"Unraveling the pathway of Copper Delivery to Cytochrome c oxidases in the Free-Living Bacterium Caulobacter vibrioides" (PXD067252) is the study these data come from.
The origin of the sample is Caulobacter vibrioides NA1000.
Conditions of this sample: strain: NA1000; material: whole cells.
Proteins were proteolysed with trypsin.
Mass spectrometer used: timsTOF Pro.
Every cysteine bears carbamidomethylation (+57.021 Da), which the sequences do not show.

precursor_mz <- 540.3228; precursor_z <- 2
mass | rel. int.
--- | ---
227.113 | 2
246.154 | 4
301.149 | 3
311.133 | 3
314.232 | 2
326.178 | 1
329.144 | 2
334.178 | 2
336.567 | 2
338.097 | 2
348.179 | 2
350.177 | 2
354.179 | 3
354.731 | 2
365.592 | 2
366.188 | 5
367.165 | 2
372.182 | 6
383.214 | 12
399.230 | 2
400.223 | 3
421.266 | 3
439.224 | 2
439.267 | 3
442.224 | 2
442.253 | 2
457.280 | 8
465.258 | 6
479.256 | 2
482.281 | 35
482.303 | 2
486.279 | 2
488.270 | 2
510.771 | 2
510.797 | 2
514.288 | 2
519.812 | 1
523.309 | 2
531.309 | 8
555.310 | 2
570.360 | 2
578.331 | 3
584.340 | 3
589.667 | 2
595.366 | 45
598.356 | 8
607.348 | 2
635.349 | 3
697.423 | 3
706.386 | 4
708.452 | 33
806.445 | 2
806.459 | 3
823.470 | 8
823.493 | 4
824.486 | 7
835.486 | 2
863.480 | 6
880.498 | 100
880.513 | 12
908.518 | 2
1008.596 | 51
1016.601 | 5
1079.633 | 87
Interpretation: AKGDLIVHAR, 0.99
Modified residues: none
Formula: C47H82N16O13
Precursor error: +5.8 ppm
Bonds covered: 8 of 9
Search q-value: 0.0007
Organism: Caulobacter vibrioides
Observed mass: 1078.631 Da
Order taken from the database: A9-R10
Ion assignments:
| m/z | ion |
|---|---|
| 246.154 | y2 |
| 301.149 | KGD internal |
| 354.179 | b4-H2O |
| 354.731 | y6²⁺ |
| 366.188 | y3-NH3 |
| 372.182 | b4 |
| 383.214 | y3 |
| 465.258 | y4-NH3 |
| 482.281 | y4 |
| 531.309 | prec-H2O²⁺ |
| 570.360 | a6 |
| 578.331 | y5-NH3 |
| 595.366 | y5 |
| 598.356 | b6 |
| 697.423 | b7 |
| 708.452 | y6 |
| 806.445 | y7-NH3 |
| 823.470 | y7 |
| 863.480 | y8-NH3 |
| 880.498 | y8 |
| 1008.596 | y9 |
| 1079.633 | prec |